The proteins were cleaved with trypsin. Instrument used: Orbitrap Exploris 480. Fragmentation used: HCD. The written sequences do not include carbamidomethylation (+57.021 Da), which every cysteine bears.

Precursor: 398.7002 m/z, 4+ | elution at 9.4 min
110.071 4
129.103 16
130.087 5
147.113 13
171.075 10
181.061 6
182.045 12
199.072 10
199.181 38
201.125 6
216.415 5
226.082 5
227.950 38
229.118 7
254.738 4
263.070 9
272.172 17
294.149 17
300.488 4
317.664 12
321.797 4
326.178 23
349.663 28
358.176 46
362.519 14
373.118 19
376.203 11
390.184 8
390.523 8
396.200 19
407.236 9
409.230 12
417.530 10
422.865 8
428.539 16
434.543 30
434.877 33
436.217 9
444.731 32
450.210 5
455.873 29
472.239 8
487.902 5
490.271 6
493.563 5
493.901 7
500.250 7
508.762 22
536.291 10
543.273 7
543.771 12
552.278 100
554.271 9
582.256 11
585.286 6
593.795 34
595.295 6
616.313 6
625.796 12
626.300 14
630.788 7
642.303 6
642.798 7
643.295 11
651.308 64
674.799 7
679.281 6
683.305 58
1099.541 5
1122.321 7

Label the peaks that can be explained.
272.172 y2+ +PR; 409.230 y3+ +H; 595.295 y5+ +GE; 376.203 y6++ +R; 444.731 y7++ +H; 508.762 y8++ +Q; 552.278 y9++ +S; 625.796 y10++ +M(ox); 417.530 y10+++; 683.305 y11++ +D; 455.873 y11+++; 493.563 y12+++ +I; 436.217 y7-NH3++; 500.250 y8-NH3++; 543.273 y9-H2O++; 543.771 y9-NH3++; 593.795 y10-CH4SO++; 651.308 y11-CH4SO++; 674.799 y11-NH3++; 199.181 a2+; 110.071 Imm-H; 493.901 y12+++ 13C; 626.300 y10++ 13C

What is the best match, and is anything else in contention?
LIDM(ox)SQHRGEHPR - 99%

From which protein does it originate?
Formimidoyltransferase-cyclodeaminase (Ftcd, A0AAX6QSK1, Heterocephalus glaber), residues 72 to 84 (other genes whose proteins hold it: 1).

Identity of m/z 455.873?
m/z 455.873 corresponds to y11+++, i.e. the last 11 residues (DMSQHRGEHPR), charge 3+.